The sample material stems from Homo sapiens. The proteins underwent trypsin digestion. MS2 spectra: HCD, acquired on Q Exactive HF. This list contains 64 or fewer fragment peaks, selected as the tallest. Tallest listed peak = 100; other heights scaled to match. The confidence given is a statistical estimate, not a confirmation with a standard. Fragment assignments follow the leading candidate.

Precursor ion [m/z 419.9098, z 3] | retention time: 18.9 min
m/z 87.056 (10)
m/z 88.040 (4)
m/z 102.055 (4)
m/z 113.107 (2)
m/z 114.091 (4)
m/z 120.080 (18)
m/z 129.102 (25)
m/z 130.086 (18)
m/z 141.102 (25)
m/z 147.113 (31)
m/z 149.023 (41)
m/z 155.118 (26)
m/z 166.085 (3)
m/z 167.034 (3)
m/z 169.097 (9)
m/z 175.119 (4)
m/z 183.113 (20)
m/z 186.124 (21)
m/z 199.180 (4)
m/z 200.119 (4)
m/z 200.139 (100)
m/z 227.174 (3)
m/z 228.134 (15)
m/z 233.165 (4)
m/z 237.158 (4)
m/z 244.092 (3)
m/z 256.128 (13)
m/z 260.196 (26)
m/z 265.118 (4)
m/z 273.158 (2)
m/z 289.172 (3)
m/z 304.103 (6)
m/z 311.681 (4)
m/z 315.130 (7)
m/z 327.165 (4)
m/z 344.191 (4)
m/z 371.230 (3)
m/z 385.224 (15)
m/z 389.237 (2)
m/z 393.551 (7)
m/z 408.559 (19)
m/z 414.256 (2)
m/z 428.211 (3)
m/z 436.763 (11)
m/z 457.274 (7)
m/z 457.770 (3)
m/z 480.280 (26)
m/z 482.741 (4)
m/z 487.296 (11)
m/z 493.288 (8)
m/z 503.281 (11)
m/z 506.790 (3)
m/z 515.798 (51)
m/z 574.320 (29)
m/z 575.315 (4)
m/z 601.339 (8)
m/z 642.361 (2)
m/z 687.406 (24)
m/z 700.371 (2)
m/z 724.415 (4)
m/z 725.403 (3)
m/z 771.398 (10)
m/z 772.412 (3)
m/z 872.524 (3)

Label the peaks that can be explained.
147.113 = y1 | 260.196 = y2 | 389.237 = y3 | 503.281 = y4 | 574.320 = y5 | 687.406 = y6 | 872.524 = y7 | 436.763 = y7^2 | 480.280 = y8^2 | 515.798 = y9^2 | 228.134 = b2 | 129.102 = y1-H2O | 130.086 = y1-NH3 | 371.230 = y3-H2O | 506.790 = y9-H2O^2 | 87.056 = a1 | 200.139 = a2 | 244.092 = int. NE | 273.158 = int. SK[+57.0215] | 315.130 = int. ANE | 344.191 = int. ASK[+57.0215] | 428.211 = int. IANE | 457.274 = int. IASK[+57.0215] | 102.055 = Imm-E

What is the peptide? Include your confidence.
- NIASK[+57.0215]IANELK | fairly confident, 90%